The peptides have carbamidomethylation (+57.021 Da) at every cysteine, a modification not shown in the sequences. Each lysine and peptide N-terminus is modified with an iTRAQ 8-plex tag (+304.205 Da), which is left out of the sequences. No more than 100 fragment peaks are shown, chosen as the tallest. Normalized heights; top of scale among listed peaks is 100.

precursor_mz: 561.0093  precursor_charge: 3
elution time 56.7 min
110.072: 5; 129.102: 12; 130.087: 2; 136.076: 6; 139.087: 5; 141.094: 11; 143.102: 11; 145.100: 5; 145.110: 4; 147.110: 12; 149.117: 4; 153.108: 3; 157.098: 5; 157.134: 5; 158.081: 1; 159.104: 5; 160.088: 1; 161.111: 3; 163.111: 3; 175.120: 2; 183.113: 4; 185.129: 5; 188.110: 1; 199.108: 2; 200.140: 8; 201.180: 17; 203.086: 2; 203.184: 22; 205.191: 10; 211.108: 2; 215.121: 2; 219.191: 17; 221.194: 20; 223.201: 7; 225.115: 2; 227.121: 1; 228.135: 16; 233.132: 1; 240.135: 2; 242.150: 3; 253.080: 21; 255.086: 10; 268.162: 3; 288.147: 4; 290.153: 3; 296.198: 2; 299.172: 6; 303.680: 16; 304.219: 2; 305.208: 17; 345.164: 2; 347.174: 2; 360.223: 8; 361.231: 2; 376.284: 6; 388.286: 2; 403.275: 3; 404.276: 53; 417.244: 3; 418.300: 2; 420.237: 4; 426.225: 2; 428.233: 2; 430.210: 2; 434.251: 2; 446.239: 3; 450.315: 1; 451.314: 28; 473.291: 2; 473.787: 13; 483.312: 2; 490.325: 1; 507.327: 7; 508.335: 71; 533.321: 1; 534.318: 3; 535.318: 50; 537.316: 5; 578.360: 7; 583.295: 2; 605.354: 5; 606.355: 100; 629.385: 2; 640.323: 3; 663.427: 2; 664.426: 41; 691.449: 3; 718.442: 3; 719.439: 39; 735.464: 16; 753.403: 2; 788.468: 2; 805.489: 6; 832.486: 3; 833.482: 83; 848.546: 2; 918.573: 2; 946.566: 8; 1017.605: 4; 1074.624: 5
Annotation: 129.102 is int. GV-CO, 157.098 is int. GV, 157.134 is int. AI-CO, 185.129 is int. AI, 200.140 is int. IN-CO, 203.086 is int. MA, 228.135 is int. IN, 242.150 is int. LAG, 299.172 is int. AIN, 376.284 is a(1)+, 404.276 is b(1)+, 430.210 is int. MAIN, 451.314 is y(1)+, 490.325 is y(2)-H2O+, 507.327 is a(2)+, 508.335 is y(2)+, 535.318 is b(2)+, 578.360 is a(3)+, 606.355 is b(3)+, 664.426 is y(4)+, 691.449 is a(4)+, 718.442 is y(5)-NH3+, 719.439 is b(4)+, 735.464 is y(5)+, 805.489 is a(5)+, 833.482 is b(5)+, 848.546 is y(6)+, 918.573 is a(6)+, 946.566 is b(6)+, 1017.605 is b(7)+, 1074.624 is b(8)+
Proposed peptide: VMAINLAGVGK
Confidence in the match: very high, 99%
Modifications: only the fixed ones; Formula: C61[13C]14H133N19[15N]2O19S; Theoretical neutral mass: 1680.0218 Da; Precursor mass error: -9.3 ppm; Explained intensity: 63%; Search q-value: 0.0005

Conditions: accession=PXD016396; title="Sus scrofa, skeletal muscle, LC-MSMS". Origin (species): Sus scrofa domesticus. The sample: run type: fraction series; strain: Duroc x Landrace x Large White crossbred; material: longissimus dorsi skeletal muscle; multiplexed diets: control (1.31% lysine), lysine deficiency (0.83% lysine), lysine rescue, pooled reference; fraction: 12. Protein cleavage by trypsin. Mass spectrometer Orbitrap Fusion, fragmentation HCD.